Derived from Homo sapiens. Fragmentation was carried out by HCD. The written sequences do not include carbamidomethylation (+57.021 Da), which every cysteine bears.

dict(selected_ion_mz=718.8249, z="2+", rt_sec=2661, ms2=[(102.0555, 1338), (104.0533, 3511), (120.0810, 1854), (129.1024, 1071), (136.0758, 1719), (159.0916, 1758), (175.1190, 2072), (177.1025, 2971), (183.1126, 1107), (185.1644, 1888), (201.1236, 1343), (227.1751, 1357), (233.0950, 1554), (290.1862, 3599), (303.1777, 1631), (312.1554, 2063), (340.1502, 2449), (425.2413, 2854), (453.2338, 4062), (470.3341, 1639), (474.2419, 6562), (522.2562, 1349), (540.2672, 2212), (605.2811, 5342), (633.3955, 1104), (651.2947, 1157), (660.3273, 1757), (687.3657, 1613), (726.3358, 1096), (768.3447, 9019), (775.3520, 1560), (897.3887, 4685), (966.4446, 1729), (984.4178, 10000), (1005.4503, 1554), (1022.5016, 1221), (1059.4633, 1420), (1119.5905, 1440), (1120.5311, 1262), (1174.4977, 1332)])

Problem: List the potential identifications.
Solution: (pyro)-QDLLSEYMGNAGR (very strong, 99%)

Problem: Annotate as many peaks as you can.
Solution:
175.12  y1
303.18  y3
474.24  y5
605.28  y6
768.34  y7
897.39  y8
984.42  y9
340.15  b3
453.23  b4
540.27  b5
522.26  b5-18
651.29  b6-18
312.16  a3
425.24  a4
183.11  internal LS-18
201.12  internal LS
227.18  internal LL
102.06  imm(E)
104.05  imm(M)
136.08  imm(Y)

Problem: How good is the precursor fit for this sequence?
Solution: Against the calculated m/z of 718.8274, the error is -3.4 ppm.

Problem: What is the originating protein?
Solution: Catenin alpha-1 (CTNNA1, P35221), residues 345 to 357.

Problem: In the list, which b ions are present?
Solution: b3, b4 and b5.

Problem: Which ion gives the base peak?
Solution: The identity of the m/z 984.4178 peak is y9: the last 9 residues (SEYMGNAGR), charge 1+.